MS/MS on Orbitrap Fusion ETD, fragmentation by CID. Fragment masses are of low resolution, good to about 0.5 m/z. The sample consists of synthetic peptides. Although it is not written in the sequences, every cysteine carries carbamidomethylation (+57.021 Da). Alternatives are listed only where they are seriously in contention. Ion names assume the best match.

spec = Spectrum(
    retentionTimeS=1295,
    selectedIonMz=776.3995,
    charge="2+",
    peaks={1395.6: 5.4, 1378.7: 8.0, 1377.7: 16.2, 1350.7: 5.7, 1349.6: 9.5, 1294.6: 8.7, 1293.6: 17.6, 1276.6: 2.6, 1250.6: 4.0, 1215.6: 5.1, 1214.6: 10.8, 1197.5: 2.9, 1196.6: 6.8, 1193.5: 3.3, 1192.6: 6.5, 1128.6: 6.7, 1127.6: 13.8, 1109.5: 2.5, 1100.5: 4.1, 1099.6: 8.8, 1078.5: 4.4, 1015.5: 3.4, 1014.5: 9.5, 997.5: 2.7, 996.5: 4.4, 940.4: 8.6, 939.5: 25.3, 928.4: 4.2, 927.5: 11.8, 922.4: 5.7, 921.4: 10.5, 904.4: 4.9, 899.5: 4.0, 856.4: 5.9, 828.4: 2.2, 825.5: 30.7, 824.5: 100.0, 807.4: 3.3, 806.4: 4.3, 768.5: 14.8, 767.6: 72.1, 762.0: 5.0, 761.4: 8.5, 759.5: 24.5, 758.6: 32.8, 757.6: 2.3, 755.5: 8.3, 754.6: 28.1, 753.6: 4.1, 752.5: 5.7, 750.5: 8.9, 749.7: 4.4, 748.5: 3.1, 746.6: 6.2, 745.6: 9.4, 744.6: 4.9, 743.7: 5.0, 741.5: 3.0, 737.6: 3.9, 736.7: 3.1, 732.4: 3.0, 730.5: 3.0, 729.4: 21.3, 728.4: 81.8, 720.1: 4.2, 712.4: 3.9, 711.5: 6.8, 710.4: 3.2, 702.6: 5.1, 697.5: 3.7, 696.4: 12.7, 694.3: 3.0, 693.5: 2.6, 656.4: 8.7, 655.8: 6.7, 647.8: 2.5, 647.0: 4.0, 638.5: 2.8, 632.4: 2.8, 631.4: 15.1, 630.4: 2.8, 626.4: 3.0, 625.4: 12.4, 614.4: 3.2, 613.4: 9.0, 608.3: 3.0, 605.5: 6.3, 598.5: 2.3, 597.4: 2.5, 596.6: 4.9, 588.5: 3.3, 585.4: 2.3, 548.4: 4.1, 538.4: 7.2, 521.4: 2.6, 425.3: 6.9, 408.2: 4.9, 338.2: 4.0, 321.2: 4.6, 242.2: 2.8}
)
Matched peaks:
m/z 338.2: y2 +YR
m/z 425.3: y3 +S
m/z 538.4: y4 +L
m/z 625.4: y5 +S
m/z 696.4: y6 +A
m/z 824.5: y8 +GA
m/z 939.5: y9 +D
m/z 242.2: b2 +LQ
m/z 613.4: b5 +TNR
m/z 728.4: b6 +D
m/z 856.4: b8 +GA
m/z 927.5: b9 +A
m/z 1014.5: b10 +S
m/z 1127.6: b11 +L
m/z 1214.6: b12 +S
m/z 1377.7: b13 +Y
m/z 321.2: y2-17
m/z 408.2: y3-17
m/z 521.4: y4-17
m/z 608.3: y5-17
m/z 806.4: y8-18
m/z 921.4: y9-18
m/z 1078.5: y10-17
m/z 1192.6: y11-17
m/z 1293.6: y12-17
m/z 710.4: b6-18
m/z 711.5: b6-17
m/z 996.5: b10-18
m/z 1109.5: b11-18
m/z 1196.6: b12-18
m/z 585.4: a5
m/z 828.4: a8
m/z 899.5: a9
m/z 767.6: p-18(2+)
m/z 614.4: b5 iso1
m/z 626.4: y5 iso1
m/z 697.5: y6 iso1
m/z 712.4: b6-17 iso1
m/z 729.4: b6 iso1
m/z 825.5: y8 iso1
m/z 928.4: b9 iso1
m/z 940.4: y9 iso1
m/z 1015.5: b10 iso1
m/z 1128.6: b11 iso1
m/z 1193.5: y11-17 iso1
m/z 1215.6: b12 iso1
m/z 1294.6: y12-17 iso1
m/z 1378.7: b13 iso1
Candidate: LQTNRDGAASLSYR (99%)
Theoretical neutral mass: 1550.7801 Da | Share of listed intensity explained: 64% | Cleavages seen: 9 of 13